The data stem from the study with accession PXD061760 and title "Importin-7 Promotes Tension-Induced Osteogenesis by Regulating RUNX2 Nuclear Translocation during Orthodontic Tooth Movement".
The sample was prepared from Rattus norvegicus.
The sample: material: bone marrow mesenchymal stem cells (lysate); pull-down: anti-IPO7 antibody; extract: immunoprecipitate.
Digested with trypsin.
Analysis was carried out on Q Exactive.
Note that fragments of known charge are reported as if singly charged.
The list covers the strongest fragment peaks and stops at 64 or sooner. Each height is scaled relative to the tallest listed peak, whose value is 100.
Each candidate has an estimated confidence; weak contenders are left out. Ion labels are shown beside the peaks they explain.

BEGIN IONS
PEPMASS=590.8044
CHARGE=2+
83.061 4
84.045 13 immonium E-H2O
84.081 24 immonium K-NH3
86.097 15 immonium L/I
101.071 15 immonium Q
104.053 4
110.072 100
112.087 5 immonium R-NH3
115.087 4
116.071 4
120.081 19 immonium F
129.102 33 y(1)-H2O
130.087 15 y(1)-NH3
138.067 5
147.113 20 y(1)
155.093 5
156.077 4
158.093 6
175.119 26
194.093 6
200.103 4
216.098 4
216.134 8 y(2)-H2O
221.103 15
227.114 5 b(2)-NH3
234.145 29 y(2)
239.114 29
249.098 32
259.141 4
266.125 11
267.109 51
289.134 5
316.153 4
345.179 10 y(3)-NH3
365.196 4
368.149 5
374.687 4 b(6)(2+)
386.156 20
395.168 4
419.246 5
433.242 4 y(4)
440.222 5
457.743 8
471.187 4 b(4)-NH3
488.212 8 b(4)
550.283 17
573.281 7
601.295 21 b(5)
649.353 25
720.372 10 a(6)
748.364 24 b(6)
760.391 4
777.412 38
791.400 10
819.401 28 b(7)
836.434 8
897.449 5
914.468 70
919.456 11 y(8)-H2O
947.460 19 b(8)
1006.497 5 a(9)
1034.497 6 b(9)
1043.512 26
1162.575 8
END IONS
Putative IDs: {"SRDEIFAQSK": "99%"}
Modified residues: none
Chemical formula: C50H81N15O18
Monoisotopic mass: 1179.5884 Da
Matched intensity: 37%
Bond coverage: 6 of 9
Protein: Myosin-10 (Myh10, Q9JLT0)
Species: Rattus norvegicus
Specificity: one end was not made by the enzyme
Stretches of unproven order: S1-E4